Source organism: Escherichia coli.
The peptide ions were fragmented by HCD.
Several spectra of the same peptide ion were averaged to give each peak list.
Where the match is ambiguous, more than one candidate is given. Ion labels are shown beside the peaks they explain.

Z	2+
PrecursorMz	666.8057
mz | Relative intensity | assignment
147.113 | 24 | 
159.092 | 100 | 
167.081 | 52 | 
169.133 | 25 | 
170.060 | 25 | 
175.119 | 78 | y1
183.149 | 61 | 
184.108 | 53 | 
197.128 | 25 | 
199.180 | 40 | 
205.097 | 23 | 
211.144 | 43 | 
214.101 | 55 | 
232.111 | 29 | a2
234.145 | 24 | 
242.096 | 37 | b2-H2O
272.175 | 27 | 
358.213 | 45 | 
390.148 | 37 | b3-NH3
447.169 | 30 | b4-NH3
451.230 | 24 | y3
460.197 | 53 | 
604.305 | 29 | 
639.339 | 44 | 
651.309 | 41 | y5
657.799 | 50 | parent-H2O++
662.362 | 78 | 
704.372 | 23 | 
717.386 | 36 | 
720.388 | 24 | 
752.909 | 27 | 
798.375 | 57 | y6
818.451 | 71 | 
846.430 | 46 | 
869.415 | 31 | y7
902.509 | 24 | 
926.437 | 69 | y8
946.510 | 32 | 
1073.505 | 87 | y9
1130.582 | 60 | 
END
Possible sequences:
#1 QMFGAFAEFER (confidence 0.99)
PTMs: none; Elemental formula: C61H85N15O17S; Theoretical neutral mass: 1331.5969 Da; Backbone bonds with an ion: 7 of 10; Order not shown by the fragments: Q1-M2, A7-E8, F9-E10